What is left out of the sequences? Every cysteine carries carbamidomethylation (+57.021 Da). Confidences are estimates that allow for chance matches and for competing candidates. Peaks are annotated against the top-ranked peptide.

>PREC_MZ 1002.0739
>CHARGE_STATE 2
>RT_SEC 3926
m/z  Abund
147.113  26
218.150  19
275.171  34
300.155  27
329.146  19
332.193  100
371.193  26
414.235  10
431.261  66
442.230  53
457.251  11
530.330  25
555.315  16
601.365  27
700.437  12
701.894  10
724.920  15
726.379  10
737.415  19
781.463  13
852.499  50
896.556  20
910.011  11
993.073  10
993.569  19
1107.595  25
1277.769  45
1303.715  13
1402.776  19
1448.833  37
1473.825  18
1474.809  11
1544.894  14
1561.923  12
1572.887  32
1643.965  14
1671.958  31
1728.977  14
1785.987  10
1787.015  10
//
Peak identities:
y1 +K	147.113
y2 +A	218.150
y3 +G	275.171
y4 +G	332.193
y5 +V	431.261
y6 +V	530.330
y7 +A	601.365
y8 +V	700.437
y10 +PV	896.556
y13 +PQR	1277.769
y15 +GN	1448.833
y15++	724.920
y16 +L	1561.923
y16++	781.463
y18++ +AA	852.499
y19++ +D	910.011
b3 +ALD	300.155
b4 +A	371.193
b5 +A	442.230
b6 +L	555.315
b8 +GN	726.379
b11 +PQR	1107.595
b13 +PV	1303.715
b14 +V	1402.776
b14++	701.894
b15 +A	1473.825
b15++	737.415
b16 +V	1572.887
b17 +V	1671.958
b18 +G	1728.977
b19 +G	1785.987
y5-NH3	414.235
y16-NH3	1544.894
a17	1643.965
prec-H2O++	993.073
prec-NH3++	993.569
Ranking:
- ALDAALGNPQRPVVAVVGGAK	99%
Precursor mass error: +0.4 ppm | Explained intensity: 95% | Cleavages seen: 15 of 20 | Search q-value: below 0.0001 | Observed mass: 2002.133 Da | Residues whose order the peaks leave open: A1-L2, G7-N8, P9-R11, P12-V13

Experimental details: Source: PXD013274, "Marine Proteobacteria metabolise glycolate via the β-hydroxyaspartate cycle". Taxonomy: Paracoccus denitrificans PD1222. Sample conditions: strain: PD1222; material: cells; time: mid-exponential phase; extract: SDS lysate, tryptic peptides (SP3). Protease for the digest: trypsin. Instrument for these spectra: Q Exactive.